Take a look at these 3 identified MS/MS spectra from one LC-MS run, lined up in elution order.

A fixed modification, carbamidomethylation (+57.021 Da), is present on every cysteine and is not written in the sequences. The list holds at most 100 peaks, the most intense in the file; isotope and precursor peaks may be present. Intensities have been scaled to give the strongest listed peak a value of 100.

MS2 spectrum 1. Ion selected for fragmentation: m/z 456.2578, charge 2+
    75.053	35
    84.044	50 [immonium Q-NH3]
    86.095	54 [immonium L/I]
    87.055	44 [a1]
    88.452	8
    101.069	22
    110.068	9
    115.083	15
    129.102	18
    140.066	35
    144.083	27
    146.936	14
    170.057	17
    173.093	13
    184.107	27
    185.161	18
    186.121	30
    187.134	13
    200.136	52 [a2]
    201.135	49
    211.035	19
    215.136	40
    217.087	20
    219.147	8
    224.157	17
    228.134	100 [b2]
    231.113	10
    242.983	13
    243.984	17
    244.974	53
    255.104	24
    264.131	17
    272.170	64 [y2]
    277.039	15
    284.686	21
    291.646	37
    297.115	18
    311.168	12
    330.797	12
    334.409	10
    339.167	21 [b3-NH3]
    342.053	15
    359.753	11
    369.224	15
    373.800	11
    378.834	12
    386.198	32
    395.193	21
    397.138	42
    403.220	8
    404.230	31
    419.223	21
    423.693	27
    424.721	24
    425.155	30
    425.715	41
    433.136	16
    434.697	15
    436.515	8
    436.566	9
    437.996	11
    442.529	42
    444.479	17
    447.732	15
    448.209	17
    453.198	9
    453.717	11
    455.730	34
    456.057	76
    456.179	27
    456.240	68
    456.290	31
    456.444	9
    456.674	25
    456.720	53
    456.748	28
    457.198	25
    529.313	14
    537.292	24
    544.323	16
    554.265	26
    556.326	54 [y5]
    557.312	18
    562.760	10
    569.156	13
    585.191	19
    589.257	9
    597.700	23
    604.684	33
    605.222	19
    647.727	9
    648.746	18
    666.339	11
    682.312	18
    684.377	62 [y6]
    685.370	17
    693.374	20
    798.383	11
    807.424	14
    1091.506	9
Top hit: NIQANVPR
Confidence: 90%
Calculated monoisotopic mass: 910.4985 Da
Precursor error: +2.8 ppm
Matched intensity: 20%
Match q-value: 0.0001
Protein: NADH dehydrogenase, subunit CD (Ubiquinone) (nuoCD, I3R386)
Taxon: Haloferax mediterranei

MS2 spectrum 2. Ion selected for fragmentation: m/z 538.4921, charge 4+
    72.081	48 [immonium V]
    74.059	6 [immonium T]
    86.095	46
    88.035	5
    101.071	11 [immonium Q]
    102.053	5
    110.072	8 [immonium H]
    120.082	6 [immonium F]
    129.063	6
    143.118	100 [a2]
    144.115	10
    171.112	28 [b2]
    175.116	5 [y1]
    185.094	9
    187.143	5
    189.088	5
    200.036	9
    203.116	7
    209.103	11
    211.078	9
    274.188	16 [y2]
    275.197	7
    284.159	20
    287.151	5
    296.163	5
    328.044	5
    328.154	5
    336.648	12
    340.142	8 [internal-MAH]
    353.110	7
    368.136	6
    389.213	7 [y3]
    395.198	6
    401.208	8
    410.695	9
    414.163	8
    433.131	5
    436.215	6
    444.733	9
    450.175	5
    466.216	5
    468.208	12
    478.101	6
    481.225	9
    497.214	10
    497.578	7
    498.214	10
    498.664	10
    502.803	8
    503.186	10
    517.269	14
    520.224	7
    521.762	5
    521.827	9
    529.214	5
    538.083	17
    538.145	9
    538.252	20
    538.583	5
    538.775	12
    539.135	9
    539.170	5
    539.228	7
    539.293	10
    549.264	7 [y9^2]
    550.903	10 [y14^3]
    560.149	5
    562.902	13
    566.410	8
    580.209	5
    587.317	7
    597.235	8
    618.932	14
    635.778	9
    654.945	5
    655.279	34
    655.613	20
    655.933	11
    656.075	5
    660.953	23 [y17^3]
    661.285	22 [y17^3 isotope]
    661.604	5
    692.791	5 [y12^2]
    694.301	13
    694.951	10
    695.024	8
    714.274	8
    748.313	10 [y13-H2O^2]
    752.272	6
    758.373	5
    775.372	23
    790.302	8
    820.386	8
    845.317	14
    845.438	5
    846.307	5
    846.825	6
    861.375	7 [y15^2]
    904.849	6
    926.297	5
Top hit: AVQMAHEDGDGTFHHEDVR
Confidence: 99%
Calculated monoisotopic mass: 2149.9236 Da
Precursor error: +7.3 ppm
Matched intensity: 30%
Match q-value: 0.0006

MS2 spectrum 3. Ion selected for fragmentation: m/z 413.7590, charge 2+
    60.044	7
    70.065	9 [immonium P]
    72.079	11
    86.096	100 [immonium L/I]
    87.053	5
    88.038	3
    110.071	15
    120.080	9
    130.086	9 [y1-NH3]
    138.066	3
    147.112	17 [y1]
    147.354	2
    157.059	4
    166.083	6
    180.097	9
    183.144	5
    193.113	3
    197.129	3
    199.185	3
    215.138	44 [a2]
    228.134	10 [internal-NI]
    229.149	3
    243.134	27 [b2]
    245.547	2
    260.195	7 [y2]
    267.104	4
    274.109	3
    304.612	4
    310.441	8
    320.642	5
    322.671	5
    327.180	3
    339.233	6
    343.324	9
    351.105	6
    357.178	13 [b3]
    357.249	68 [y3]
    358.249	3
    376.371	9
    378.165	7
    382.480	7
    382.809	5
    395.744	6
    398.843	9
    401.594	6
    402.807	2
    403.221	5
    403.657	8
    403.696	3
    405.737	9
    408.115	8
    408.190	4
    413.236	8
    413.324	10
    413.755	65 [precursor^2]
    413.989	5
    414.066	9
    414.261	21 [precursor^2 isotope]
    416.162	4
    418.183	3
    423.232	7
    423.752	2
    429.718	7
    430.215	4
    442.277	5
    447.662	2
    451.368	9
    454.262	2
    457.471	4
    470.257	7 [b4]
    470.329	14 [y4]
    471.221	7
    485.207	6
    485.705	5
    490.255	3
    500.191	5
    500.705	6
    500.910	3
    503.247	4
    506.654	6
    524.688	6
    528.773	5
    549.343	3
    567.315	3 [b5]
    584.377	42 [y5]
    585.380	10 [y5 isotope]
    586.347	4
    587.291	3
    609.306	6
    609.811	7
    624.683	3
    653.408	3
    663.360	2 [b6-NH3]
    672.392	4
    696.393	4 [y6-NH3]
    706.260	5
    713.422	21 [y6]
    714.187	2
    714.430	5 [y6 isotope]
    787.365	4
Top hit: LENIPLK
Confidence: 99%
Calculated monoisotopic mass: 825.4960 Da
Precursor error: +9.0 ppm
Matched intensity: 54%
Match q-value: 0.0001
Protein: DUF555 domain-containing protein (HFX_1772, I3R5G7)
Taxon: Haloferax mediterranei

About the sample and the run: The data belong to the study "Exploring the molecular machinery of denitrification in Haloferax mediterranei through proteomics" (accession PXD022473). The sample was prepared from Haloferax mediterranei ATCC 33500. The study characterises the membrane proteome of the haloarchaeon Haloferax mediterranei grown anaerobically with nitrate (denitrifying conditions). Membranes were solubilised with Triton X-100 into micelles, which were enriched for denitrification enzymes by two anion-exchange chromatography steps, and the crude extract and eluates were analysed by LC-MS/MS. Membrane pellet solubilised with Triton X-100, enriched by DEAE-Sepharose then Q-Sepharose; TCA precipitation, reduction, alkylation, trypsin in-solution digestion, C18 desalting; Agilent 1290 LC with AdvanceBio peptide mapping column, 6550 QTOF, positive ESI, Auto MS/MS top 20. Experimental condition: strain: R-4 (ATCC 33500); material: membrane fraction (detergent micelles); genotype: wild type; treatment: anaerobic with 50 mM nitrate (denitrifying); time: 6 days anaerobic incubation; medium: 20% salt water with 0.5% yeast extract; extract: Triton X-100 solubilised membrane proteins; method: reversed-phase peptide LC, positive ESI QTOF, Auto MS/MS. The protease here was trypsin. Spectra were acquired by CID fragmentation.